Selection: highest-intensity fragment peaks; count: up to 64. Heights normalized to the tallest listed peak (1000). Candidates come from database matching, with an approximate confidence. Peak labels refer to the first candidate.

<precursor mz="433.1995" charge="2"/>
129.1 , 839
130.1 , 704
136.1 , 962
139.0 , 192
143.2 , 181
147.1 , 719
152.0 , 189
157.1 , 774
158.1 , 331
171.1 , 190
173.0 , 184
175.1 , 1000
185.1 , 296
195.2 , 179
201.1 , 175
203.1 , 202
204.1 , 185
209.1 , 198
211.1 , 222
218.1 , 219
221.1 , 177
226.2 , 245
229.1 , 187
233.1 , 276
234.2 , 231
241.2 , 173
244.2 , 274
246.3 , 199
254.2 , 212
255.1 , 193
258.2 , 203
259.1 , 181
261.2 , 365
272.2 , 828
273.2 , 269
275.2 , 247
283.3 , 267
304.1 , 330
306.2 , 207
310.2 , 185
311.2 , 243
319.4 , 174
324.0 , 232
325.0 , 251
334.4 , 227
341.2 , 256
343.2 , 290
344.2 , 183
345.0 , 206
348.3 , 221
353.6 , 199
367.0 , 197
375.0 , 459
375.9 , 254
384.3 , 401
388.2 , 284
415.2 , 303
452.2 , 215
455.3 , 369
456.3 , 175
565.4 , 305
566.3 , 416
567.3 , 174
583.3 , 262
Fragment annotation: {"y1": 175.1, "y2": 272.2, "y1-H2O": 157.1, "y4": 566.3, "precursor-H3PO4++": 384.3, "y4 isotope": 567.3}
Assignment: NGAGLT[Phospho]PR 45%

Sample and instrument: Sample origin: Mus musculus. Mass spectrometer: Orbitrap Fusion Lumos. MS2 resolution: low (0.5 m/z tolerance).